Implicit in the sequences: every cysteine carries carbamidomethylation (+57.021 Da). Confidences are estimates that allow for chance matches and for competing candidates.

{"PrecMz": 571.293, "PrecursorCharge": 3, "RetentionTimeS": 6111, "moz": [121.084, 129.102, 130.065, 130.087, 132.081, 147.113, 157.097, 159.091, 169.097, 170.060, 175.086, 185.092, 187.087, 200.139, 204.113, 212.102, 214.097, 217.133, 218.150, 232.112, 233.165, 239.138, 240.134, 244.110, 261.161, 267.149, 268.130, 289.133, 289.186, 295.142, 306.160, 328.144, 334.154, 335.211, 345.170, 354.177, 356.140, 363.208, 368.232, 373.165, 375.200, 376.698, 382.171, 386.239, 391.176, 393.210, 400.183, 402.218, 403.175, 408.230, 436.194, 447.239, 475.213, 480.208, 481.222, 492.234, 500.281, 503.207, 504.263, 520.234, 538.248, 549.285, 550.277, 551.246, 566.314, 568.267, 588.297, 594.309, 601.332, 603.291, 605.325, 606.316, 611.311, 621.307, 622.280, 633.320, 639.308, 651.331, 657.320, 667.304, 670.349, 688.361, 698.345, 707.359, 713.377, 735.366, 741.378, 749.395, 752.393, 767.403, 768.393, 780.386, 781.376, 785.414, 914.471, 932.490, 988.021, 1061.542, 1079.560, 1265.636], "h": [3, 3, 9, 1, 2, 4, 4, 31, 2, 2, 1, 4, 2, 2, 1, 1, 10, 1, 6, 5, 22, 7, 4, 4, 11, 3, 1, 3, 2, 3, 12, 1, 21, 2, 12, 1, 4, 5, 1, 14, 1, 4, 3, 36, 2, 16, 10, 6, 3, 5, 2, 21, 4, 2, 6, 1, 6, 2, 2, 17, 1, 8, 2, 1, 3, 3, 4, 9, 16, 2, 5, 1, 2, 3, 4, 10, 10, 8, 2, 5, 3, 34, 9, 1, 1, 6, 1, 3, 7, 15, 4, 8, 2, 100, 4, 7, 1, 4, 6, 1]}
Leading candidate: LFWWFFPSTNPAAK
How sure: very high, 99%
Modifications: none; Chemical formula: C88H114N18O18; Calculated mass: 1710.8558 Da; Order taken from the database: L1-F2
Peak annotations: [(147.113, "y(1)"), (218.150, "y(2)"), (289.186, "y(3)"), (386.239, "y(4)"), (500.281, "y(5)"), (601.332, "y(6)"), (688.361, "y(7)"), (785.414, "y(8)"), (393.210, "y(8)++"), (932.490, "y(9)"), (1079.560, "y(10)"), (1265.636, "y(11)"), (261.161, "b(2)"), (447.239, "b(3)"), (633.320, "b(4)"), (780.386, "b(5)"), (129.102, "y(1)-H2O"), (130.087, "y(1)-NH3"), (200.139, "y(2)-H2O"), (368.232, "y(4)-H2O"), (670.349, "y(7)-H2O"), (767.403, "y(8)-H2O"), (768.393, "y(8)-NH3"), (914.471, "y(9)-H2O"), (1061.542, "y(10)-H2O"), (233.165, "a(2)"), (605.325, "a(4)"), (752.393, "a(5)"), (157.097, "int. PS-CO"), (169.097, "int. PA"), (185.092, "int. PS"), (212.102, "int. NP"), (240.134, "int. PAA"), (267.149, "int. FF-CO"), (295.142, "int. FF"), (306.160, "int. FW-CO"), (334.154, "int. FW"), (345.170, "int. WW-CO"), (354.177, "int. NPAA"), (373.165, "int. WW"), (400.183, "int. PSTN"), (481.222, "int. WFF"), (520.234, "int. FWW"), (667.304, "int. FWWF"), (159.091, "Imm-W")]

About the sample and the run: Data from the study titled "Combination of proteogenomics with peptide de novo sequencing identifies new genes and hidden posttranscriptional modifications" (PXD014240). The sample was sourced from Sordaria macrospora. Sample details: strain: R19027 (wild type); genotype: wild type; genome: PRJNA391581; material: mycelium; time: 7 days; medium: BMM liquid medium; method: trypsin digestion, pH 8. Digested with trypsin.